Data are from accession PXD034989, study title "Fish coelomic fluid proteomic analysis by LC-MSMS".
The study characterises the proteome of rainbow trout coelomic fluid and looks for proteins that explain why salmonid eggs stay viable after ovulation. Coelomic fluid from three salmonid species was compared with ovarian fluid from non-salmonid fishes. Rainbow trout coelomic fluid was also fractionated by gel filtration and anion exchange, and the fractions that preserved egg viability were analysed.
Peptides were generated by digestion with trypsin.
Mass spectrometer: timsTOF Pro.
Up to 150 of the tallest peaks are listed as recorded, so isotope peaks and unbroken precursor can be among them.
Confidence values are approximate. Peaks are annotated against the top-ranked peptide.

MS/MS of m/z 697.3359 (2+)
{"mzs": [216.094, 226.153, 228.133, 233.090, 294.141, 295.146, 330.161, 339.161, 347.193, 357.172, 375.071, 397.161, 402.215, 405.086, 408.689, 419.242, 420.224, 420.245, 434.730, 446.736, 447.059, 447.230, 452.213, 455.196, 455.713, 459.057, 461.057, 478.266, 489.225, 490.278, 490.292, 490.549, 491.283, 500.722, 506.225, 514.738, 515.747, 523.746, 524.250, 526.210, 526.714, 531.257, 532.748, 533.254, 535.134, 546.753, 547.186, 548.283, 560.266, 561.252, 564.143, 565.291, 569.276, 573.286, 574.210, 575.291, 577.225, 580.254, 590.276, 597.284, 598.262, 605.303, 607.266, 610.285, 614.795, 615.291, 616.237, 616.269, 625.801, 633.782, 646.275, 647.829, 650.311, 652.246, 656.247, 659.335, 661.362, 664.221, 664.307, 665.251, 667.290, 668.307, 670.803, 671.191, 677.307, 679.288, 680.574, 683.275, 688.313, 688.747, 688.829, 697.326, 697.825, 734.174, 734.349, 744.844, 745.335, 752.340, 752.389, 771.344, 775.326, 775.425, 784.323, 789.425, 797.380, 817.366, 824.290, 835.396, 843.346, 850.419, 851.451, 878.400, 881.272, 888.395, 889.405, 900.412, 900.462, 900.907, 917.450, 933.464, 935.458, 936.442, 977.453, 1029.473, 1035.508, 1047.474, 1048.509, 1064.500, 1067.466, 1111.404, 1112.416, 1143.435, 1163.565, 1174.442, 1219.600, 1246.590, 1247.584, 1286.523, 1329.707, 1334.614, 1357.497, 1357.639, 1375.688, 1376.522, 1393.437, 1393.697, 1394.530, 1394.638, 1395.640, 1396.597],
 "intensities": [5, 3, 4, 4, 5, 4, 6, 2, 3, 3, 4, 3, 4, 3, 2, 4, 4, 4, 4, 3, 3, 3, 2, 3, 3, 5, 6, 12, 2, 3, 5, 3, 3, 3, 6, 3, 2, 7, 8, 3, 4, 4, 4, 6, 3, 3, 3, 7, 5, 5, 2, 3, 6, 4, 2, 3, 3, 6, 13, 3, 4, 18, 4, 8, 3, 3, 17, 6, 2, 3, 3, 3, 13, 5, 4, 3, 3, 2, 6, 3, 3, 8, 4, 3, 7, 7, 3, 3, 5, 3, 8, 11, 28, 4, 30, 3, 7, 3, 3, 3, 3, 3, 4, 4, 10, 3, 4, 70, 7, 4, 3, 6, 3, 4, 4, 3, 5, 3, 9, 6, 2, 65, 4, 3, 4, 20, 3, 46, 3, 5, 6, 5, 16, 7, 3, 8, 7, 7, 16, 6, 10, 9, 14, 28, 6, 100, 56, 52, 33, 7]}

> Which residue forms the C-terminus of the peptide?
Arginine, written R.

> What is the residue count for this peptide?
12 residues long.

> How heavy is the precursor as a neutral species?
The value is 1392.657 Da, the product of (m/z − 1.00728) and 2.

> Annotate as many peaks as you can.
{"835.396": "y7", "936.442": "y8", "1064.500": "y9", "734.349": "y6", "1047.474": "y9-NH3", "605.303": "y5", "1163.565": "y10", "1246.590": "y11-H2O", "524.250": "y9-H2O 2+ iso1", "523.746": "y9-H2O 2+", "1247.584": "y11-H2O iso1", "330.161": "b3", "402.215": "y3-NH3", "419.242": "y3", "532.748": "y9 2+", "573.286": "y10-H2O 2+", "490.278": "y4", "771.344": "b7-H2O"}

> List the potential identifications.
{"ETVQTTEDAIMR": "99%"}